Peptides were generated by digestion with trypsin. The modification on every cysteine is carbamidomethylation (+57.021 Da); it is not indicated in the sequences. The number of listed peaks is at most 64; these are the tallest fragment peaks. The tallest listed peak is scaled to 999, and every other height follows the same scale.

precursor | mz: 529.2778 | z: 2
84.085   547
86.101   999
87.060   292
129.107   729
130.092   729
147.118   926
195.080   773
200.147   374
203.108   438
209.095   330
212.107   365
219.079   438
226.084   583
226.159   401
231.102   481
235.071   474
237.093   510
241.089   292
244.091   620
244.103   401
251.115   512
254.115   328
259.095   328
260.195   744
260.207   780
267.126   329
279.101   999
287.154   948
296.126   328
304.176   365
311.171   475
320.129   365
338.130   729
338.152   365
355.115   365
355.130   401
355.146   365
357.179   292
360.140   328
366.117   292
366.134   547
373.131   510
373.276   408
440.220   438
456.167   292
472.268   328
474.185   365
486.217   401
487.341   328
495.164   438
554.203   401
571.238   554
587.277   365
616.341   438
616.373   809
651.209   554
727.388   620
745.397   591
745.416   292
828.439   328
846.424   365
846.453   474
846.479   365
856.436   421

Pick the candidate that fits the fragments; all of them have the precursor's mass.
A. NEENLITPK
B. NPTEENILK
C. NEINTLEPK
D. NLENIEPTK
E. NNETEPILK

Pick B, NPTEENILK. Ion types: b and y; matched: 2 for A, 7 for B, 2 for C, 1 for D and 2 for E.

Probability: 0.99
Identified fragments: {"y5": 616.373, "b2-NH3": 195.080, "y2": 260.195, "y6-H2O": 727.388, "b5": 571.238, "y7": 846.453, "y3": 373.276, "b5-NH3": 554.203, "b2": 212.107, "b3-NH3": 296.126, "y7-H2O": 828.439, "y6": 745.416}